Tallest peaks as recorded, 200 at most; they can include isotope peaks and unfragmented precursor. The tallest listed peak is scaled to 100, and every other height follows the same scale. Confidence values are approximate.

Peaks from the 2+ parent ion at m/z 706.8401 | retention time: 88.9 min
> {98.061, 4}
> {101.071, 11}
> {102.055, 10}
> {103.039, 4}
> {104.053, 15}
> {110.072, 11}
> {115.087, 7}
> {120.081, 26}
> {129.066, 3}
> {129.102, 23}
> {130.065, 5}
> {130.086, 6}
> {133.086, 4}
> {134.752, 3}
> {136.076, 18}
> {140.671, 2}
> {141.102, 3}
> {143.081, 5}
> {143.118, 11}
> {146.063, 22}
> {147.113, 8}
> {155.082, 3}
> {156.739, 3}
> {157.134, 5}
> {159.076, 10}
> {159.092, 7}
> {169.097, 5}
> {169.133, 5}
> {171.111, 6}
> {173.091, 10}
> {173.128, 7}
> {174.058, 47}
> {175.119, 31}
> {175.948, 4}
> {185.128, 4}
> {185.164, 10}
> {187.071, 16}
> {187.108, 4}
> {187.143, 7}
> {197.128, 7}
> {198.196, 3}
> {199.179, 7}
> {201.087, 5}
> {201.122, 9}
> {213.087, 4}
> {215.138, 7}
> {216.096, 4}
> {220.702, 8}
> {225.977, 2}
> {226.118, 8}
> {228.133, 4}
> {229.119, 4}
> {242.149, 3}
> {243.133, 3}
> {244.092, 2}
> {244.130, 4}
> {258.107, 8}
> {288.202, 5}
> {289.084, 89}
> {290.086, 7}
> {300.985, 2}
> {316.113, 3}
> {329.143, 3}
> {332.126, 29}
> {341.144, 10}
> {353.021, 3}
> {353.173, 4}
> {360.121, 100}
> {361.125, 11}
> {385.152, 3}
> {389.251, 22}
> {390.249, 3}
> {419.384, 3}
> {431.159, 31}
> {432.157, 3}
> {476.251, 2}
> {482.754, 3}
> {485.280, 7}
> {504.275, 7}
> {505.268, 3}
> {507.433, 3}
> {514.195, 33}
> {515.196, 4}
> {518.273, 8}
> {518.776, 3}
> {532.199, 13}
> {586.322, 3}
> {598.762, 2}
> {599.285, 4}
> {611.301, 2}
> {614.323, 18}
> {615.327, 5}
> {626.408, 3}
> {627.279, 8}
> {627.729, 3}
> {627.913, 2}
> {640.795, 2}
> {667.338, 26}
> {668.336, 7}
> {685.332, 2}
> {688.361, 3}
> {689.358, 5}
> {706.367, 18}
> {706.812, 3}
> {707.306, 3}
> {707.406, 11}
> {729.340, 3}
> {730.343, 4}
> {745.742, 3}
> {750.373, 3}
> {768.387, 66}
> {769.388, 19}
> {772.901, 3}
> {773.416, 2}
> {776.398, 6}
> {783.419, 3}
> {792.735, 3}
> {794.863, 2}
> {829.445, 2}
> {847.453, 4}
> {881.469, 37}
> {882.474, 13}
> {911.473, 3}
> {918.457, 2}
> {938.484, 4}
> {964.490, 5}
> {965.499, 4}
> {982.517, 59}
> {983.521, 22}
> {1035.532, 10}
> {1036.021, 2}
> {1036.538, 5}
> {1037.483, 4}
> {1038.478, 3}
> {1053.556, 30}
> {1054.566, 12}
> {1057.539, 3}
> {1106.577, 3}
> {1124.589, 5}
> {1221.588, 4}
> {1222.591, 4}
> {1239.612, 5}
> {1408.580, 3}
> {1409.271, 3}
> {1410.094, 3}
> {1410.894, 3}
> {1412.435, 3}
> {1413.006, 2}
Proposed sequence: [Acetyl]-MDAATLTYDTLR [very strong, 99%]
Monoisotopic mass: 1411.6653 Da | Intensity explained: 66% | Source protein: Cysteine protease ATG4B (ATG4B, Q9Y4P1) | Position in protein: 1-12 | Organism: Homo sapiens | Measured neutral mass: 1411.666 Da | Residues whose order the peaks leave open: none
Matched peaks:
175.119 → y1
288.202 → y2
389.251 → y3
504.275 → y4
667.338 → y5
768.387 → y6
881.469 → y7
982.517 → y8
1053.556 → y9
1124.589 → y10
1239.612 → y11
174.058 → b1
289.084 → b2
360.121 → b3
431.159 → b4
532.199 → b5
750.373 → y6-H2O
482.754 → y8-H2O++
1035.532 → y9-H2O
518.273 → y9-H2O++
1106.577 → y10-H2O
611.301 → y11-H2O++
514.195 → b5-H2O
627.279 → b6-H2O
146.063 → a1
332.126 → a3
115.087 → int AA-CO
143.081 → int AA
155.082 → int AT-H2O
159.076 → int DA-CO
173.091 → int AT
187.071 → int DA
187.143 → int TL-CO
197.128 → int TL-H2O
215.138 → int TL
226.118 → int AAT-H2O
244.130 → int AAT
258.107 → int DAA
104.053 → imm(M)
136.076 → imm(Y)
290.086 → b2 M+1
361.125 → b3 M+1
515.196 → b5-H2O M+1
518.776 → y9-H2O++ M+1
668.336 → y5 M+1
769.388 → y6 M+1
882.474 → y7 M+1
983.521 → y8 M+1
1036.538 → y9-H2O M+1
1054.566 → y9 M+1

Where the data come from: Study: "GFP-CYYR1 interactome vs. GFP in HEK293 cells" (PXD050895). The specimen is from Homo sapiens. The sample: strain: HEK293; material: cell lysate; extract: GFP-Trap affinity pull-down. Digestion protease: trypsin. For these measurements the instrument was Q Exactive HF-X and fragmentation was done by HCD.